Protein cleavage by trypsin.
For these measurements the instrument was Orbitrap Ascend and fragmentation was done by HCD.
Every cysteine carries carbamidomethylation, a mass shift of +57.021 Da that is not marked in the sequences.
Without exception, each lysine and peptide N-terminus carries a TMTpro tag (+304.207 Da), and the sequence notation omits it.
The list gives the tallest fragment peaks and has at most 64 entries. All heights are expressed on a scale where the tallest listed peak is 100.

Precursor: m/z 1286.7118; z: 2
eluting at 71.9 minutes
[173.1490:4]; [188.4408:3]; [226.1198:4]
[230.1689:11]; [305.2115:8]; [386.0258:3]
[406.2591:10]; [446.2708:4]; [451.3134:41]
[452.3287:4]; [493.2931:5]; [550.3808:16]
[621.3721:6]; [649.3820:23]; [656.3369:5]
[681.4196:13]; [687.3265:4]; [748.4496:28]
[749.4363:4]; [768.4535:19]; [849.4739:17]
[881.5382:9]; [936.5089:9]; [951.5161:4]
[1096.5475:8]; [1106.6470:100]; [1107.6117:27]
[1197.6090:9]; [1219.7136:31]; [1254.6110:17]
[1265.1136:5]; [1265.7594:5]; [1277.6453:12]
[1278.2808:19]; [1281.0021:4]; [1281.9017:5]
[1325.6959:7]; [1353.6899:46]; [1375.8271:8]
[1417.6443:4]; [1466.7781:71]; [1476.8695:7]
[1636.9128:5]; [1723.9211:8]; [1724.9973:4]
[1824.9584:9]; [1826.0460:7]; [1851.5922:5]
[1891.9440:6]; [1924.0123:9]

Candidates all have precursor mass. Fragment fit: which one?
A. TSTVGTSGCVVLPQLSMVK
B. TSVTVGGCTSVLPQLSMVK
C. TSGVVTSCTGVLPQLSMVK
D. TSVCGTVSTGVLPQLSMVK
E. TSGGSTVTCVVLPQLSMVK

Answer: C

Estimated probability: 0.99
Peak annotations: 305.2115 [intact tag], 406.2591 [b1], 451.3134 [y1], 493.2931 [b2], 550.3808 [y2], 649.3820 [b4], 656.3369 [internal-PQLSMV], 681.4196 [y3], 748.4496 [b5], 768.4535 [y4], 881.5382 [y5], 936.5089 [b7], 1096.5475 [b8], 1106.6470 [y7], 1197.6090 [b9], 1219.7136 [y8], 1254.6110 [b10], 1325.6959 [a11], 1353.6899 [b11], 1375.8271 [y10], 1466.7781 [b12], 1476.8695 [y11], 1636.9128 [y12], 1723.9211 [y13], 1824.9584 [y14], 1924.0123 [y15]